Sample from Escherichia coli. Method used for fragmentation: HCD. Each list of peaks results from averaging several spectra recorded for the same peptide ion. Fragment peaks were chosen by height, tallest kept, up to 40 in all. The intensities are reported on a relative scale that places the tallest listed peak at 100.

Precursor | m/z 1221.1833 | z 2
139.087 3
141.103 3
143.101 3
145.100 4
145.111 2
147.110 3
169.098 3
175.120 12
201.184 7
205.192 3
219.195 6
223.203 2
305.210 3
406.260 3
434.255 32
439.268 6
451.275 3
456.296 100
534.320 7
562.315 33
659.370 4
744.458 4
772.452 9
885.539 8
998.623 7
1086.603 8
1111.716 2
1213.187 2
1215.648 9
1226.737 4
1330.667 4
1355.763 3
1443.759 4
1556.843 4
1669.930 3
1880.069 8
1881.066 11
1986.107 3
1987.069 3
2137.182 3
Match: [iTRAQ8plex]-EQPILLLDEPFSALDPALR, probability 99%
Modified residues: an iTRAQ 8-plex tag on the N-terminus
Calculated monoisotopic mass: 2440.3520 Da
Matched intensity: 87%
Cleavages seen: 11 of 18
From protein: Thiamine import ATP-binding protein ThiQ (thiQ, P31548)
Location: 147-165
Taxon: Escherichia coli
Peak labels:
ion	m/z
y1+	175.120
y4+	456.296
y10+	1086.603
y11+	1215.648
y12+	1330.667
y13+	1443.759
y14+	1556.843
y15+	1669.930
y17+	1880.069
b1+	434.255
b2+	562.315
b3+	659.370
b4+	772.452
b5+	885.539
b6+	998.623
b7+	1111.716
b8+	1226.737
b9+	1355.763
b15+	1986.107
y4-NH3+	439.268
a1+	406.260
a2+	534.320
a4+	744.458
int PA-CO	141.103
int PA	169.098
intact tag	305.210
y17+ isotope	1881.066